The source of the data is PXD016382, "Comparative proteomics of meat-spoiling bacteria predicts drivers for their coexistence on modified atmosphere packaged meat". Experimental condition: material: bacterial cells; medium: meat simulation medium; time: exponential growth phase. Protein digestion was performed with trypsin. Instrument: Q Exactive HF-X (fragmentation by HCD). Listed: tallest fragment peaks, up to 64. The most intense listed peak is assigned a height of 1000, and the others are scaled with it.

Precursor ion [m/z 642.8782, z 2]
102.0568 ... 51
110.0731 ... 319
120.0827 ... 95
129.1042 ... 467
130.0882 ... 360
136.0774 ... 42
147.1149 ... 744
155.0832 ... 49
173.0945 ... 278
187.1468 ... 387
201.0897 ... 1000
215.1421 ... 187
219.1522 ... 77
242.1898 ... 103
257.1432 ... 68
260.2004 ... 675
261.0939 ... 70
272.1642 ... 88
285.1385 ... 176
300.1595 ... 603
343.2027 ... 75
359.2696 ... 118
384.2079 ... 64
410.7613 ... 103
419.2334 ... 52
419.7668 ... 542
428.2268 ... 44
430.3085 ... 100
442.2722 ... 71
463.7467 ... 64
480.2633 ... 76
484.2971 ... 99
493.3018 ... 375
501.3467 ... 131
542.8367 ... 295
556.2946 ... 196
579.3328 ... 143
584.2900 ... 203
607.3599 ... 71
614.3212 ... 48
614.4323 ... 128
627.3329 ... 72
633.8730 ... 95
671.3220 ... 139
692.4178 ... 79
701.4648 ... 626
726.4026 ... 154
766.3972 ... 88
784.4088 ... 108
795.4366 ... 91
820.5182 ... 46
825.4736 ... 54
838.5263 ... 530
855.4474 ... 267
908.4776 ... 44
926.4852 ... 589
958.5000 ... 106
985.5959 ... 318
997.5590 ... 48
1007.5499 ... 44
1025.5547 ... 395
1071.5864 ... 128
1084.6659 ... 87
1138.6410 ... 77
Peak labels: 147.11: y1; 260.20: y2; 359.27: y3; 430.31: y4; 501.35: y5; 614.43: y6; 701.46: y7; 838.53: y8; 419.77: y8 2+; 985.60: y9; 493.30: y9 2+; 1084.67: y10; 542.84: y10 2+; 607.36: y11 2+; 201.09: b2; 300.16: b3; 584.29: b5; 671.32: b6; 784.41: b7; 855.45: b8; 428.23: b8 2+; 926.49: b9; 463.75: b9 2+; 1025.55: b10; 1138.64: b11; 129.10: y1-H2O; 130.09: y1-NH3; 242.19: y2-H2O; 820.52: y8-H2O; 410.76: y8-H2O 2+; 484.30: y9-H2O 2+; 766.40: b7-H2O; 908.48: b9-H2O; 1007.55: b10-H2O; 173.09: a2; 272.16: a3; 556.29: a5; 997.56: a10; 633.87: precursor-H2O 2+; 257.14: internal FH-CO; 285.14: internal FH; 343.20: internal SLAA; 384.21: internal VFH; 102.06: imm. E; 110.07: imm. H; 120.08: imm. F
ID: AEVFHSLAAVLK
Confidence in the match: confident
Not ruled out: none
Mods: none
Chemical formula: C60H97N15O16
Calculated mass: 1283.7238 Da
Precursor error: +14.1 ppm
Cleavages seen: 11 of 11
From protein: Enolase (eno, A0A2R7ZY60)
Location: 183-194
Species: Carnobacterium divergens
Precursor neutral mass: 1283.742 Da
Specificity: one end was not made by the enzyme
Order not shown by the fragments: none